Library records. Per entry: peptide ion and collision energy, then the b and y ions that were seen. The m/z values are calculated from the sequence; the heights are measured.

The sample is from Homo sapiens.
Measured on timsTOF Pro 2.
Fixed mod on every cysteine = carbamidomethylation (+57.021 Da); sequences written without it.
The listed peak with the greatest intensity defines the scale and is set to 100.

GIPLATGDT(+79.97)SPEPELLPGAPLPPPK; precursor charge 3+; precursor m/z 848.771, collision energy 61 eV
244.166 54 y2
268.166 20 b3
341.218 58 y3
381.250 16 b4
437.263 36 y9^2+
438.271 100 y4
452.287 11 b5
550.347 12 y11^2+
553.334 19 b6
610.356 16 b7
648.408 18 y6
663.395 23 y13^2+
719.445 17 y7
776.443 18 y15^2+
776.466 27 y8
873.519 76 y9
986.603 19 y10
1099.687 12 y11
1187.601 15 y23^2+
1219.524 10 b12
1325.783 10 y13
1445.620 8 b14
1558.704 12 b15
1671.788 3 b16

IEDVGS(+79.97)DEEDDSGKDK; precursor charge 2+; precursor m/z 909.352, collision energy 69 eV
243.134 25 b2
262.140 23 y2
358.161 100 b3
390.235 16 y3
447.256 22 y4
457.229 10 b4
514.251 4 b5
534.288 65 y5
649.315 25 y6
681.249 3 b6
764.342 37 y7
796.276 7 b7
893.385 10 y8
925.319 6 b8
1022.427 9 y9
1054.361 3 b9
1137.454 7 y10
1169.388 8 b10
1284.415 5 b11
1304.453 4 y11
1361.474 7 y12
1371.447 1 b12
1428.469 1 b13
1460.542 3 y13
1556.564 1 b14
1575.569 4 y14
1671.591 1 b15
1704.612 2 y15

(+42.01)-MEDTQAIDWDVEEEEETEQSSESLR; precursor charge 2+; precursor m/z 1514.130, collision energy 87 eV
288.203 75 y2
303.101 51 b2
418.128 68 b3
504.278 28 y4
519.176 68 b4
591.310 94 y5
647.234 62 b5
678.342 86 y6
718.271 90 b6
806.400 32 y7
831.355 59 b7
935.443 64 y8
1036.491 35 y9
1346.557 90 b11
1423.618 31 y12
1475.599 38 b12
1552.661 77 y13
1681.703 100 y14
1780.772 27 y15
1895.799 11 y16

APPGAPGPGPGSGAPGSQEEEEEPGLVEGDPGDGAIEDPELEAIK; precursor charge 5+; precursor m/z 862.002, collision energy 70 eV
260.197 15 y2
266.150 11 b3
323.171 32 b4
331.234 14 y3
351.705 24 y6^2+
394.208 51 b5
400.232 14 y7^2+
457.745 24 y8^2+
460.277 34 y4
491.261 25 b6
522.266 27 y9^2+
548.283 74 b7
573.361 27 y5
614.327 19 y11^2+
645.336 15 b8
700.351 15 y13^2+
702.357 40 b9
702.403 39 y6
777.388 51 y15^2+
799.410 8 b10
799.456 100 y7
856.431 18 b11
914.483 49 y8
927.934 23 y18^2+
943.463 28 b12
1000.485 21 b13
1034.010 13 y20^2+
1043.526 85 y9
1071.522 61 b14
1111.047 13 y22^2+
1156.610 30 y10
1168.575 9 b15
1225.596 14 b16
1227.647 18 y11
1284.668 17 y12
1304.611 15 y25^2+
1312.628 11 b17
1399.695 15 y13
1440.687 22 b18
1456.717 23 y14
1553.769 24 y15
1569.710 23 y30^2+
1569.729 4 b19
1668.796 3 y16
1698.772 15 b20
1725.781 17 y34^2+
1725.818 10 y17
1827.814 14 b21
1854.860 8 y18

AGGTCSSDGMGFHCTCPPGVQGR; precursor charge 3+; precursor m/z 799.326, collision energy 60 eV
355.701 100 y7^2+
516.289 50 y5
613.342 39 y6
708.319 89 y12^2+
710.394 78 y7
830.861 22 y15^2+
931.890 54 y17^2+
971.473 9 y9
975.406 52 y18^2+
1055.422 48 y19^2+